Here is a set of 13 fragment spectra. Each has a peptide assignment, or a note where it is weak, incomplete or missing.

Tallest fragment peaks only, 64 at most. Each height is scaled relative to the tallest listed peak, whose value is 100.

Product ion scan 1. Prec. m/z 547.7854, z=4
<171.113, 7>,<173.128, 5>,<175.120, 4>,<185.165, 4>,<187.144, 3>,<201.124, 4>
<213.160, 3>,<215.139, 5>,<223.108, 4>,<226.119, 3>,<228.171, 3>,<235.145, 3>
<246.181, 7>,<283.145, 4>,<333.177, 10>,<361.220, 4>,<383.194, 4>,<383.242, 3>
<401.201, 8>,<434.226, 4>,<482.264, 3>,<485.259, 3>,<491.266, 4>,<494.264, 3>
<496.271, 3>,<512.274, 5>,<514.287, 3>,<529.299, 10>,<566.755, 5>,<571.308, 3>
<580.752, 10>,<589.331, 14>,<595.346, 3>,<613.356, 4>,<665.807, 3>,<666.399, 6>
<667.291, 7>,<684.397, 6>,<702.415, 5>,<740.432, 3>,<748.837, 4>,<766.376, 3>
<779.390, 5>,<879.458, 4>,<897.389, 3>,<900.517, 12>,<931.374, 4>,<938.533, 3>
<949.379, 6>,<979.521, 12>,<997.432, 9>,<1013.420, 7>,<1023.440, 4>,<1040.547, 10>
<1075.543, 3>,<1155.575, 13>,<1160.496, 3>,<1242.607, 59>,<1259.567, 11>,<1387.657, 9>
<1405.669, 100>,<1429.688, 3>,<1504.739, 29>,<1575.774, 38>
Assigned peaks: y2 +VK (246.181), y3 +H (383.242), y8++ (485.259), y9 +A (1040.547), y10 +D (1155.575), y11 +S (1242.607), y12 +Y (1405.669), y13 +V (1504.739), y14 +A (1575.774), b2 +LG (171.113), b5 +IQ(deam)T (514.287), b6 +V (613.356), b7 +A (684.397), y2-H2O (228.171), y12-H2O (1387.657), y14-H2O++ (779.390), b6-H2O (595.346), int(TV-CO) (173.128), int(TV) (201.124), int(GIQ(deam)T) (401.201)
Match: LGIQ(deam)TVAVYSDADRDSLHVK
P(correct): 95%

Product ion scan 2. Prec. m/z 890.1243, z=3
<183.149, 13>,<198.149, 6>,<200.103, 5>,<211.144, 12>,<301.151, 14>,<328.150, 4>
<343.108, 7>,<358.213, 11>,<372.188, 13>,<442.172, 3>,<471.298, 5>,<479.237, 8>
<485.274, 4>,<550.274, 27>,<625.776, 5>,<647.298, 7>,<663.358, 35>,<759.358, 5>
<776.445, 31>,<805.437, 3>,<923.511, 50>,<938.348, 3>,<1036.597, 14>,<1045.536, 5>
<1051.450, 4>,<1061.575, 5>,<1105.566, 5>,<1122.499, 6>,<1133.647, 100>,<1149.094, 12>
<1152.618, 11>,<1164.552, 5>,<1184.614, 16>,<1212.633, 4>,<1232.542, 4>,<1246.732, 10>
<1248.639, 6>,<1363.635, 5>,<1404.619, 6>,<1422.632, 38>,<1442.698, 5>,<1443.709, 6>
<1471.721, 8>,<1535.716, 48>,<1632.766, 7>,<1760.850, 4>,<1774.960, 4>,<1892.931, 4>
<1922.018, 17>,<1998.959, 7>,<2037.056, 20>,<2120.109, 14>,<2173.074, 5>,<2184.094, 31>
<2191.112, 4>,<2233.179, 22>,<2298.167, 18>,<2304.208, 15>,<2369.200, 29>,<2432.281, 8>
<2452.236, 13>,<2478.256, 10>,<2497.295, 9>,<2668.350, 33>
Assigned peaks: y3 +NW(kyn)R (479.237), y4 +A (550.274), y5 +L (663.358), y6 +I (776.445), y7 +F (923.511), y8 +L (1036.597), y9 +P (1133.647), y10 +L (1246.732), y14 (1774.960), y15 +F (1922.018), y16 +D (2037.056), y17 +M(ox) (2184.094), y18++ +L (1149.094), y19++ +A (1184.614), y20++ +Q (1248.639), b3 +TAQ (301.151), b4 +A (372.188), b5 +L (485.274), b10 (1164.552), b11++ +E (647.298), b12 +E (1422.632), b13 +L (1535.716), b14 +P (1632.766), b16 +LF (1892.931), y18-CH4SO (2233.179), y19-CH4SO (2304.208), y19-CH4SO++ (1152.618), y20-CH4SO (2432.281), y20-H2O (2478.256), b12-H2O (1404.619), b13-CH4SO (1471.721), b13-H2O++ (759.358), p (2668.350), int(LP-CO) (183.149), int(AQ) (200.103), int(LP) (211.144), int(PLF) (358.213), int(LPLF) (471.298)
Match: TAQALM(ox)DFNREELPLFILANW(kyn)R
P(correct): 85%
Lower-ranked matches: none of these - 15%

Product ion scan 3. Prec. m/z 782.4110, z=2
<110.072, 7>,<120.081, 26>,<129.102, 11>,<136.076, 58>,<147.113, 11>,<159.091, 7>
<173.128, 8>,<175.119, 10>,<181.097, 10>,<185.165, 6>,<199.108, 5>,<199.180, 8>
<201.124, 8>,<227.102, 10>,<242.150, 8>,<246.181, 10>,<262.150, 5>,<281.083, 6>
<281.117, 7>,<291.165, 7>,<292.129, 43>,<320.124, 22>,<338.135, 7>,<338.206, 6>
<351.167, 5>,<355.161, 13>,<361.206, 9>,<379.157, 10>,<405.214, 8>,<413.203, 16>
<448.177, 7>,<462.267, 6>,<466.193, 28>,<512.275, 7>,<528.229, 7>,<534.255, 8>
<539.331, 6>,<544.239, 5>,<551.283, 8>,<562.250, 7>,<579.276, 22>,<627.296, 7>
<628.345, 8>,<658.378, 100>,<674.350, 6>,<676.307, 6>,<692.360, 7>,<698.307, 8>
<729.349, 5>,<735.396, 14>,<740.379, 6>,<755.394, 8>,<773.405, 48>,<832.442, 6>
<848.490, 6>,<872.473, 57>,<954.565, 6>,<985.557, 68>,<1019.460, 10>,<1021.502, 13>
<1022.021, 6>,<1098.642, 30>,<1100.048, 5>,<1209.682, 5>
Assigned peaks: y1 +R (175.119), y2 +S (262.150), y4 +SI (462.267), y7 +SSV (735.396), y8 +L (848.490), b2 +QL (242.150), b8-NH3 (698.307), p-NH3++ (773.405)
Match: QLGSGSNALSSVSISR as its M+1 isotope
P(correct): 70%
Lower-ranked matches: none of these - 30%

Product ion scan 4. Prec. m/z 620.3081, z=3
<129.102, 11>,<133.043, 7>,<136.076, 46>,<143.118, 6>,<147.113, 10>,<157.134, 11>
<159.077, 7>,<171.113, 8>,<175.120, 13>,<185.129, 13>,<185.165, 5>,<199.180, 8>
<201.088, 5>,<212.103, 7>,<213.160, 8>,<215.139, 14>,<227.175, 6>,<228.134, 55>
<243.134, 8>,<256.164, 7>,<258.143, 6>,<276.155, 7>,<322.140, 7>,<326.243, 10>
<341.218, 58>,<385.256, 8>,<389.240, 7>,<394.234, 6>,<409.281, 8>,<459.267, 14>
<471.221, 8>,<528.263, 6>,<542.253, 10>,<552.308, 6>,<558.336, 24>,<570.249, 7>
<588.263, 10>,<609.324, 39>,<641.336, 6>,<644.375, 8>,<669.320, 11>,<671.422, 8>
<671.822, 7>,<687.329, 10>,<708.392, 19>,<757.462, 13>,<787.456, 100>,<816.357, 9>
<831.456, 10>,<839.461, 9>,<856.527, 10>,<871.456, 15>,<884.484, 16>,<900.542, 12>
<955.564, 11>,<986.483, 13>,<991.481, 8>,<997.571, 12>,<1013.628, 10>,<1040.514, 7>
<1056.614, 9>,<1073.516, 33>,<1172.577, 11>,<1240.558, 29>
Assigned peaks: y1 +K (147.113), y2 +E (276.155), y3 +L (389.240), y4 +Y (552.308), y5 +G (609.324), y6 +V (708.392), y7 +Y (871.456), y8 +D (986.483), y9 +S (1073.516), y10 +V (1172.577), b2 +AS (159.077), b7 (588.263), b8 +V (687.329), y1-H2O (129.102), y2-H2O (258.143), b3-H2O (212.103), b7-H2O (570.249), b8-H2O (669.320), int(AAVV) (341.218), imm(Y) (136.076)
Match: ASATS(fo)AAVVSDYVGYLEK
P(correct): 50%
Lower-ranked matches: ASAT(fo)SAAVVSDYVGYLEK - 30%; none of these - 20%
Positional isomers that this scan does not fully resolve.

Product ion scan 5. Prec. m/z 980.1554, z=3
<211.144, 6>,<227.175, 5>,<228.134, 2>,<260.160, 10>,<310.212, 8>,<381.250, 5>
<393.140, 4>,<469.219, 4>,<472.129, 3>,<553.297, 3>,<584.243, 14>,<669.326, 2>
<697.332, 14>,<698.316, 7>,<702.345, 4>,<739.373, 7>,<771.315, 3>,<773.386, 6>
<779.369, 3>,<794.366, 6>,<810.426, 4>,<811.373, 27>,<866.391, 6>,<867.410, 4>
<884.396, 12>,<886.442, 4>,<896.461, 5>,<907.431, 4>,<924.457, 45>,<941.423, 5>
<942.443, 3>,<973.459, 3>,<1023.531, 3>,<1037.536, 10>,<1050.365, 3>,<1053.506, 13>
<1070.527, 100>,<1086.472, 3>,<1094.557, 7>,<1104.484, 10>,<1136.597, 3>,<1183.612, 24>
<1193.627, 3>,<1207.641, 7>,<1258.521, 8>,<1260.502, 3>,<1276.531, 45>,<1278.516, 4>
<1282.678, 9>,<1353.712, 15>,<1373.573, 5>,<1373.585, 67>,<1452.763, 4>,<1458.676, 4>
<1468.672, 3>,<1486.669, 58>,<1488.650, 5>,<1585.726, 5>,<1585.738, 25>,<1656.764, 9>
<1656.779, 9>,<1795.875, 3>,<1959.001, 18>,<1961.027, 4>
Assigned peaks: y2 +IQ (260.160), y6 (739.373), y7 +F (886.442), y9 +PS (1070.527), y10 +L (1183.612), y11 +V (1282.678), y12 +A (1353.712), b2 +LL (227.175), b9 (884.396), b10 +G (941.423), b11 +Y (1104.484), b13 +GD (1276.531), b14 +P (1373.585), b15 +L (1486.669), b16 +V (1585.738), b17 +A (1656.779), y9-NH3 (1053.506), b9-H2O (866.391), b11-H2O (1086.472), b13-H2O (1258.521), a15 (1458.676), int(PL) (211.144), int(IN) (228.134), int(PLV) (310.212), int(PLVA) (381.250), int(GYGD) (393.140), int(PSFH) (469.219), int(PSFHD) (584.243), int(PSFHDI) (697.332)
Match: LLSDDGD(-h2o)SVGYGDPLVAVLPSFHDINIQ
P(correct): 30%
Lower-ranked matches: LLSD(-h2o)DGDSVGYGDPLVAVLPSFHDINIQ - 30%; LLSDD(-h2o)GDSVGYGDPLVAVLPSFHDINIQ - 30%; none of these - 10%
Positional isomers that this scan does not fully resolve.

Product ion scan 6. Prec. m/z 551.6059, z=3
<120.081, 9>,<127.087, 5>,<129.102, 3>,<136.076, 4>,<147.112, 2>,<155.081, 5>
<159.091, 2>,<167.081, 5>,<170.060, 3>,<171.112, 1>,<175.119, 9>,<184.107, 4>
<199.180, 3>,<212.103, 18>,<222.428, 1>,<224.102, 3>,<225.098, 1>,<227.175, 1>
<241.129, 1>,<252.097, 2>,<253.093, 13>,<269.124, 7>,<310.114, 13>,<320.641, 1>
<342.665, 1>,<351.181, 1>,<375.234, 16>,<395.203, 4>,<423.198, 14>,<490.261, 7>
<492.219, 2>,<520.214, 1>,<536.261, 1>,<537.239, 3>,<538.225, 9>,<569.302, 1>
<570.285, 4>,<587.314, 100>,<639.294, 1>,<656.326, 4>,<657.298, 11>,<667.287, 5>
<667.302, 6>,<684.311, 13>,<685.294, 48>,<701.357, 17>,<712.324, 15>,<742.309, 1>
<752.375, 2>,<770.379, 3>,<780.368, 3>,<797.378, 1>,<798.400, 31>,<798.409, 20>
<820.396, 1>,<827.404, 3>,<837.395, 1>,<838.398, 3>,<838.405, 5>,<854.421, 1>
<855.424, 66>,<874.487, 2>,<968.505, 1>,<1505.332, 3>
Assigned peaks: y1 +R (175.119), y3 +SI (375.234), y4 +D (490.261), y5 +P (587.314), y6 +N (701.357), y6++ (351.181), y7 +P (798.409), y8 +G (855.424), y9 +I (968.505), b2 +DH (253.093), b3 +G (310.114), b4 +I (423.198), b4++ (212.103), b5 +N(deam) (538.225), b6 +F (685.294), y5-H2O (569.302), y5-NH3 (570.285), y6-NH3++ (342.665), y8-NH3 (838.405), b5-H2O (520.214), b6-H2O (667.287), b7-H2O (780.368), b8-H2O (837.395), a2 (225.098), a4 (395.203), a6 (657.298), int(GP-CO) (127.087), int(GP) (155.081), int(GI) (171.112), int(GPN) (269.124), imm(F) (120.081)
Match: DHGIN(deam)FIGPNPDSIR
P(correct): 80%
Lower-ranked matches: DHGINFIGPNPDSIR as its M+1 isotope - 15%
The extra dalton could be deamidation or an isotope peak.

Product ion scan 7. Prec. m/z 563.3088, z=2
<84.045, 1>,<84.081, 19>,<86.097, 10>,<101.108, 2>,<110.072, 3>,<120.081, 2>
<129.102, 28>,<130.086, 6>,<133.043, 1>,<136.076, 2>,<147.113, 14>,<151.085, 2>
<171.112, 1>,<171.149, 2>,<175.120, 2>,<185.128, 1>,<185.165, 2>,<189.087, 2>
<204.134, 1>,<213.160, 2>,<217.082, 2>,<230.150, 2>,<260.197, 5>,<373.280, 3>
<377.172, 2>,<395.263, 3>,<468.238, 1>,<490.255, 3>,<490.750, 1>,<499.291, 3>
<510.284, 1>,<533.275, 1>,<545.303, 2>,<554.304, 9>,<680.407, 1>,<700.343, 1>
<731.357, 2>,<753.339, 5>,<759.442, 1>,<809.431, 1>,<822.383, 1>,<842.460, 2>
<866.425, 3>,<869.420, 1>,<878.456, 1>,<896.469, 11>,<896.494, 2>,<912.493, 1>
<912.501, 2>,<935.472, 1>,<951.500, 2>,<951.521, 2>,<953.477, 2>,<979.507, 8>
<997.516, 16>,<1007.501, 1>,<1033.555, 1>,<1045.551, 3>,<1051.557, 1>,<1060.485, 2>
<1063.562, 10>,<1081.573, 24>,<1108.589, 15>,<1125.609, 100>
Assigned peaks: y1 +K (147.113), y2 +L (260.197), y3 +I (373.280), y4 +D(na) (510.284), y7 +EAV (809.431), y8 +S (896.469), y9 +T (997.516), b2 +KT (230.150), b7 (753.339), b7++ (377.172), b8 +I (866.425), b9 +L (979.507), b9++ (490.255), y1-H2O (129.102), y1-NH3 (130.086), y8-H2O (878.456), y9-NH3++ (490.750), a1 (101.108), p-H2O++ (554.304), p (1125.609), imm(E-H2O) (84.045), imm(K-NH3) (84.081), imm(L/I) (86.097)
Match: KTSEAVDILK plus a sodium ion in place of a proton (+21.982 Da), site not determined
P(correct): 90%

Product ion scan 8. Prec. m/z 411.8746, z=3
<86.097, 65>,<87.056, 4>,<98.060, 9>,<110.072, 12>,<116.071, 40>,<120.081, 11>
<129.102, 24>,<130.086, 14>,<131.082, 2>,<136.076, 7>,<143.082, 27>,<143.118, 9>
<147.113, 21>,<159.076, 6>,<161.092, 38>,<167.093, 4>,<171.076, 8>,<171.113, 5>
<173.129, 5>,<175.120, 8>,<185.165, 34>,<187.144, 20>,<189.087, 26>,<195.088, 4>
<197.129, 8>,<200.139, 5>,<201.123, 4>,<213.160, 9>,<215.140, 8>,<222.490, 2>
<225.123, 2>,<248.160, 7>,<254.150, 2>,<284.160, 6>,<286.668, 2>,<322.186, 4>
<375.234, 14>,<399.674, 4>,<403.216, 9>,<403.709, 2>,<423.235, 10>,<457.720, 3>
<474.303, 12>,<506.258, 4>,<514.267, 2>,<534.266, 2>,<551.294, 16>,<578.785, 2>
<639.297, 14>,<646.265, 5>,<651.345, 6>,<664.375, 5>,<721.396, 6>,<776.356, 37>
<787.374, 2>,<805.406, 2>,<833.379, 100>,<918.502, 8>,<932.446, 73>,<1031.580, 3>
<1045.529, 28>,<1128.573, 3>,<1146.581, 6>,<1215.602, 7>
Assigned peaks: y1 +K (147.113), y2 +T (248.160), y5 +DT(fo)F (639.297), y6 +H (776.356), y7 +G (833.379), y8 +V (932.446), y9 +L (1045.529), y10 +T (1146.581), b2 +ST (189.087), y1-H2O (129.102), y1-NH3 (130.086), y2-NH3++ (116.071), y4-H2O (506.258), y8-H2O++ (457.720), y9-H2O++ (514.267), y10-H2O (1128.573), b2-H2O (171.076), b3-H2O (284.160), a2 (161.092), int(GH-CO) (167.093), int(LV-CO) (185.165), int(TL-CO) (187.144), int(GH) (195.088), int(TL-H2O) (197.129), int(LV) (213.160), int(TL) (215.140), imm(L/I) (86.097), imm(H) (110.072), imm(F) (120.081)
Match: STLVGHDT(fo)FTK
P(correct): 85%
Lower-ranked matches: none of these - 15%

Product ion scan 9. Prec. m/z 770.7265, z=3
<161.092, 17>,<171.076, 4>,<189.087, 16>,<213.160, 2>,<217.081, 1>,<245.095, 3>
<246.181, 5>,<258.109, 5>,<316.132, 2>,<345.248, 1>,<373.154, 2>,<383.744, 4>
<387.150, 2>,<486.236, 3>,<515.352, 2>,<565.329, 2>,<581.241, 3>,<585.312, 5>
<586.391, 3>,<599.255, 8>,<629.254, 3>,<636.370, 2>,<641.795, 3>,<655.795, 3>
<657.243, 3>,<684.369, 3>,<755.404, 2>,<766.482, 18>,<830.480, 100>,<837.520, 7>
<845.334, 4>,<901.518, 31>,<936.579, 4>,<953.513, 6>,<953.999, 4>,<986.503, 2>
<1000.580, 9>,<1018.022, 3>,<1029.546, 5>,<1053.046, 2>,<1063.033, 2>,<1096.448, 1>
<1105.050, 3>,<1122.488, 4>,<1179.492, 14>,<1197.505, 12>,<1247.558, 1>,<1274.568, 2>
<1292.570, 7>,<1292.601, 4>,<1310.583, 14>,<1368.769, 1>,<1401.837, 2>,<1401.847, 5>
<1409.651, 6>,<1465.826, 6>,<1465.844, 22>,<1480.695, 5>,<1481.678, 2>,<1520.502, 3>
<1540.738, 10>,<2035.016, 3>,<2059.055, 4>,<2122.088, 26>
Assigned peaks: y2 +VK (246.181), y3 +V (345.248), y5 +GL (515.352), y6 +A (586.391), y8 +PM(ox) (830.480), y9 +A (901.518), y10 +V (1000.580), y13++ +GTI (636.370), y14 +P (1368.769), y15 +P (1465.844), y19++ (953.513), y20 +E (2035.016), y20++ (1018.022), y21 +S (2122.088), y22++ +S (1105.050), b2 +TS (189.087), b8 (845.334), b11 +PPG (1096.448), b12 +T (1197.505), b12++ (599.255), b13 +I (1310.583), b13++ (655.795), b14 +V (1409.651), b15 +A (1480.695), y8-CH4SO (766.482), y9-CH4SO (837.520), y15-CH4SO (1401.847), y21-NH3++ (1053.046), b2-H2O (171.076), b3-H2O (258.109), b4-H2O (387.150), b12-H2O (1179.492), b13-H2O (1292.570), a2 (161.092), int(IV) (213.160), int(SE) (217.081), int(PM(ox)) (245.095), int(APM(ox)) (316.132), int(PM(ox)AG) (373.154), int(PM(ox)AGL) (486.236), int(PPGTIV) (565.329)
Match: TSSETS(fo)SHPPGTIVAPM(ox)AGLVVK
P(correct): 35%
Lower-ranked matches: TSSETSS(fo)HPPGTIVAPM(ox)AGLVVK - 35%; TSSET(fo)SSHPPGTIVAPM(ox)AGLVVK - 20%
Positional isomers that this scan does not fully resolve.

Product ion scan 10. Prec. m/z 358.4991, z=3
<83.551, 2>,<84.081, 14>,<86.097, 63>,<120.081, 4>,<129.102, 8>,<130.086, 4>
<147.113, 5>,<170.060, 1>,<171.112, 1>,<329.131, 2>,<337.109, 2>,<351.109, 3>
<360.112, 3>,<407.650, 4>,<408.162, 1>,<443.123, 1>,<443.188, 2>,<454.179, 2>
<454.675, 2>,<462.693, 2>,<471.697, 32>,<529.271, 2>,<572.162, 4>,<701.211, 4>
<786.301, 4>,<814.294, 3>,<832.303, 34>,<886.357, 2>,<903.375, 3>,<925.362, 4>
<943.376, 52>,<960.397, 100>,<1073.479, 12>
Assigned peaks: y1 +K (147.113), y7 (903.375), y8 +G (960.397), b2 +IG (171.112), b7 (814.294), y1-H2O (129.102), y1-NH3 (130.086), y6-NH3++ (408.162), y7-NH3 (886.357), y7-H2O++ (443.188), y8-NH3 (943.376), y8-H2O++ (471.697), a7 (786.301), p (1073.479), int(GAFE(ca)) (443.123), imm(K-NH3) (84.081), imm(L/I) (86.097), imm(F) (120.081)
Match: IGAFEEELK with a calcium ion in place of two protons (+37.947 Da); the site is not settled
P(correct): 90%

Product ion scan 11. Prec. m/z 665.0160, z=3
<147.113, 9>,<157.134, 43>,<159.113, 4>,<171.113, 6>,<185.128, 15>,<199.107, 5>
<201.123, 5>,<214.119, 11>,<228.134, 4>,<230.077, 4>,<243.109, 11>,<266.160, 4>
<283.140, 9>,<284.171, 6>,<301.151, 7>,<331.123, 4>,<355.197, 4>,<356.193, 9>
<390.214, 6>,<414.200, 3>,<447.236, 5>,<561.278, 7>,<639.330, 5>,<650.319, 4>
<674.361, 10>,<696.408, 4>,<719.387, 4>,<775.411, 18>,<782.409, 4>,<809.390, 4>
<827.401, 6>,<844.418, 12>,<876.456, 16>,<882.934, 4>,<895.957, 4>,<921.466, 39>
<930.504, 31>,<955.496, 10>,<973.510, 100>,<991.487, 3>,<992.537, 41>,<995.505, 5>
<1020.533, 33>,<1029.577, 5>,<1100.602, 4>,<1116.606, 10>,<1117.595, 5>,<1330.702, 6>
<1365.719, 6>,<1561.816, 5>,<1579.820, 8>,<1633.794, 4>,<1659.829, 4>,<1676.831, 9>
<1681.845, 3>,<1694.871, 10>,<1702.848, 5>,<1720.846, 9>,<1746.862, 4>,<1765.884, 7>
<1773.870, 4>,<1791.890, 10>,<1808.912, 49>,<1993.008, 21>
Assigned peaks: -
Match: no peptide assigned

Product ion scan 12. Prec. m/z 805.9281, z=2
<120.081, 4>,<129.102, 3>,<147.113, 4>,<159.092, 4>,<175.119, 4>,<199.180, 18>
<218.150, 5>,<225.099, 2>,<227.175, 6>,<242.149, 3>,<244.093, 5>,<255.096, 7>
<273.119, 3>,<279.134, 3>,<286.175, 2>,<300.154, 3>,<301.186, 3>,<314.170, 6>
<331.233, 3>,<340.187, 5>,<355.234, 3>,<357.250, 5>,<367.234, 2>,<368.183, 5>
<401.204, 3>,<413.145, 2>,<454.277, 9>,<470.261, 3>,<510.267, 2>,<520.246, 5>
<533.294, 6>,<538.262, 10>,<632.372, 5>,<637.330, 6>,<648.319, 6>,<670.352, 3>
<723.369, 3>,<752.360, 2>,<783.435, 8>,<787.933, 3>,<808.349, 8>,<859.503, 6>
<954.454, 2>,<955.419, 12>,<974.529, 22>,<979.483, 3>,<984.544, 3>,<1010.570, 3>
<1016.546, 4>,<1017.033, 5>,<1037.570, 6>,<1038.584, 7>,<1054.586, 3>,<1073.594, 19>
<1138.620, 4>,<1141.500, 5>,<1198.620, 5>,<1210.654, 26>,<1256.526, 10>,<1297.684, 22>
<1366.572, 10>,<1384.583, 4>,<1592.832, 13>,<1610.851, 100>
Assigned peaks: y1 +R (175.119), y6 (632.372), y8 +NL (859.503), y9 +D (974.529), y10 +V (1073.594), y11 +H (1210.654), y12 +S (1297.684), b3 +(fo)-TAL (314.170), b4 +S (401.204), b5 +H (538.262), b6 +V (637.330), b7 +D (752.360), b9 +NL (979.483), b5-H2O (520.246), a3 (286.175), a5 (510.267), p (1610.851)
Match: (fo)-TALSHVDNLISGVTR
P(correct): 70%
Lower-ranked matches: T(fo)ALSHVDNLISGVTR - 15%; none of these - 15%
Positional isomers that this scan does not fully resolve.

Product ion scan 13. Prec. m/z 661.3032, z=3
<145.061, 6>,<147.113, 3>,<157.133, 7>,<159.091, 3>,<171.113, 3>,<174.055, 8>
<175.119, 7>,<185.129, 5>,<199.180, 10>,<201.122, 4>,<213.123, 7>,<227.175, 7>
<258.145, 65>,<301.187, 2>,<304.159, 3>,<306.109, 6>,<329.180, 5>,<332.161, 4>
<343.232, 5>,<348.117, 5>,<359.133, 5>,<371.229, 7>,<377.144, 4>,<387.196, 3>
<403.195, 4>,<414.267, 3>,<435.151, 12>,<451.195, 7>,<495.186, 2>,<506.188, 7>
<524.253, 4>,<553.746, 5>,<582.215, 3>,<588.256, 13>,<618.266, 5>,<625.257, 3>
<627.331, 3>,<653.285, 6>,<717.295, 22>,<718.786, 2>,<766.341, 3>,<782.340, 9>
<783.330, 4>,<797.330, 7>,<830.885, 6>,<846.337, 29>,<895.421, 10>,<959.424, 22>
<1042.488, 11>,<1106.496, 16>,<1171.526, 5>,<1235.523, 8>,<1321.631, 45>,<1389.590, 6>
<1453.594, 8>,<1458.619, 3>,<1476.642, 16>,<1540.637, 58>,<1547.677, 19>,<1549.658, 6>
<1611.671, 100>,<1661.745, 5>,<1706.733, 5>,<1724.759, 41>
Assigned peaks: y1 +R (175.119), y2 +E (304.159), y3 +M(ox) (451.195), y4 +H (588.256), y5 +E (717.295), y6 +E (846.337), y7 +L (959.424), y8 +F (1106.496), y8++ (553.746), y9 +E (1235.523), y9++ (618.266), y10 +W(diox) (1453.594), y11 +S (1540.637), y12 +A (1611.671), y13 +L (1724.759), b2 +SG (145.061), b3 +L (258.145), b4 +L (371.229), y3-CH4SO (387.196), y4-CH4SO (524.253), y6-CH4SO (782.340), y7-CH4SO (895.421), y8-CH4SO (1042.488), y10-NH3++ (718.786), y11-CH4SO (1476.642), y12-CH4SO (1547.677), y12-H2O++ (797.330), y13-H2O (1706.733), a4 (343.232), int(LA-CO) (157.133), int(GL) (171.113), int(LA) (185.129), int(LL-CO) (199.180), int(LL) (227.175), int(SW(diox)) (306.109), int(W(diox)E) (348.117), int(ASW(diox)-H2O) (359.133), int(ASW(diox)) (377.144), int(SW(diox)E) (435.151), int(W(diox)EF) (495.186), int(ASW(diox)E) (506.188), int(SW(diox)EF) (582.215), imm(W) (159.091)
Match: SGLLASW(diox)EFLEEHM(ox)ER
P(correct): 90%

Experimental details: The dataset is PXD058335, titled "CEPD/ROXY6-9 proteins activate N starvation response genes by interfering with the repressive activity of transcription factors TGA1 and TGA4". The biological material was derived from Arabidopsis thaliana. Proximity labeling (TurboID) was used to identify proteins near the glutaredoxin-like protein ROXY9/CEPD in Arabidopsis roots, to understand how CEPDs activate nitrogen starvation response genes through TGA1/TGA4 transcription factors. Roots from UBQ10:HA2-TurboID-ROXY9 lines (cepd quadruple mutant background) and a UBQ10:HA2-TurboID control line, grown under full-nutrition or full-to-low nitrogen transfer regimes, were biotin-labeled in 4 independent experiments. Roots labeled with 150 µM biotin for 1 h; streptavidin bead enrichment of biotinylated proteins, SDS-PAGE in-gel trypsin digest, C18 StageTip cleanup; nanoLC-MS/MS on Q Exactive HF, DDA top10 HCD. The sample was digested using trypsin. The instrument used was Q Exactive HF. Charge deconvolution was applied to those fragments whose charge was readable.